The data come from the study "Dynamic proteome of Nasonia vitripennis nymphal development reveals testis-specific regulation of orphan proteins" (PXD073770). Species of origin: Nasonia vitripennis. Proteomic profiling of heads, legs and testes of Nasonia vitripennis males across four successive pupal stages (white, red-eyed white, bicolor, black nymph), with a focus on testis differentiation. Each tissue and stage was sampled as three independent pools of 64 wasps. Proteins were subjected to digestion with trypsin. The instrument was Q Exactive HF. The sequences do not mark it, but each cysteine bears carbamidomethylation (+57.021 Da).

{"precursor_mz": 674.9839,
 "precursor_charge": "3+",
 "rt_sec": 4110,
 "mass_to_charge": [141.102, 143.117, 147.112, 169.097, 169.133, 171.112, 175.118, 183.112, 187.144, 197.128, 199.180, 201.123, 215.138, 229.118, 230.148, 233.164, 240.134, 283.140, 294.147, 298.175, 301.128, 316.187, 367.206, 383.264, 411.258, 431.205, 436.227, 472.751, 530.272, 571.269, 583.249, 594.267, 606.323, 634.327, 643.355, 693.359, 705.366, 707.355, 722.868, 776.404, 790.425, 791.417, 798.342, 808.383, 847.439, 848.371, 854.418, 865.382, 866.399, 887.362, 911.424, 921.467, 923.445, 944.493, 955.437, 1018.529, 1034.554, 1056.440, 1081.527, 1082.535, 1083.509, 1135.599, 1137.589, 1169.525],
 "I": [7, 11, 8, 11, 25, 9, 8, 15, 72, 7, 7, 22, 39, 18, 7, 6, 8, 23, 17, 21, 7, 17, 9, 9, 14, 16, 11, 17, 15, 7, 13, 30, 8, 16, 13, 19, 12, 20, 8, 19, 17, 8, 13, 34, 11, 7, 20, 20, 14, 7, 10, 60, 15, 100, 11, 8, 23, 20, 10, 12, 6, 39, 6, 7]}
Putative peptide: LDNCYFKDIFIYHM(+15.99)K
Reliability: 99%
Not ruled out: none
Backbone bonds with an ion: 10 of 14 | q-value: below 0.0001
Peak assignments:
* 147.112 = y1+
* 201.123 = a2+
* 229.118 = b2+
* 230.148 = y2-CH4SO+
* 294.147 = y2+
* 367.206 = y3-CH4SO+
* 431.205 = y3+
* 530.272 = y4-CH4SO+
* 594.267 = y4+
* 643.355 = y5-CH4SO+
* 707.355 = y5+
* 790.425 = y6-CH4SO+
* 854.418 = y6+
* 955.437 = y14++
* 1018.529 = y8-CH4SO+
* 1056.440 = b8+
* 1082.535 = y8+
* 1169.525 = b9+
Likely co-fragmented peptide: TLTIIDSGIGMTK [z=2] - b2+ 215.138, b3+ 316.187, y6+ 606.323, y7+ 693.359, y8+ 808.383, y9+ 921.467, y10+ 1034.554, y11+ 1135.599